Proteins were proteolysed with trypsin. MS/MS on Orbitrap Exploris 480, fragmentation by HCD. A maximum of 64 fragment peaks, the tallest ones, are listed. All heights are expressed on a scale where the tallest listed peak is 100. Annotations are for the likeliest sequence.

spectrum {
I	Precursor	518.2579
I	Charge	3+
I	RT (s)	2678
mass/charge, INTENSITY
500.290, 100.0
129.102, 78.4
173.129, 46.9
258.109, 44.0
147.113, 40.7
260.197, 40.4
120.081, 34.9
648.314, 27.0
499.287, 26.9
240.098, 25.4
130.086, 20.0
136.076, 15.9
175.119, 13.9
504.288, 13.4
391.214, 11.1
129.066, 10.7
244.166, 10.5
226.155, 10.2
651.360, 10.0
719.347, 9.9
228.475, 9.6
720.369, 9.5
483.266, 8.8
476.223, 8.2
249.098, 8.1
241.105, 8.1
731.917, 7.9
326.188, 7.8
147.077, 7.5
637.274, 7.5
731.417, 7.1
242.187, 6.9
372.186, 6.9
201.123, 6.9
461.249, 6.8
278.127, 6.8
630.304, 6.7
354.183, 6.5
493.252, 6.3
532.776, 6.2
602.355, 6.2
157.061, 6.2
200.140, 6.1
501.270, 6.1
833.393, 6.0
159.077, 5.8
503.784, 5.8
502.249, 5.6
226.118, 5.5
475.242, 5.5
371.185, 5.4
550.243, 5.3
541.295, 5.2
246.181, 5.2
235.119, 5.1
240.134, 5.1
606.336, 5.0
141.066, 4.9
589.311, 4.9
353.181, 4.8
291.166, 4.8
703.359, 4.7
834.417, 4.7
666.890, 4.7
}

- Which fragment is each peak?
  175.119,y1
278.127,y2
391.214,y3
648.314,y5
719.347,y6
833.393,y7
493.252,b4
606.336,b5
720.369,b6
834.417,b7
502.249,y4-NH3
630.304,y5-H2O
249.098,b2-NH3
475.242,b4-H2O
476.223,b4-NH3
589.311,b5-NH3
703.359,b6-NH3

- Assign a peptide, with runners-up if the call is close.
  QHLNLNNAEQLCR, very strong, 99%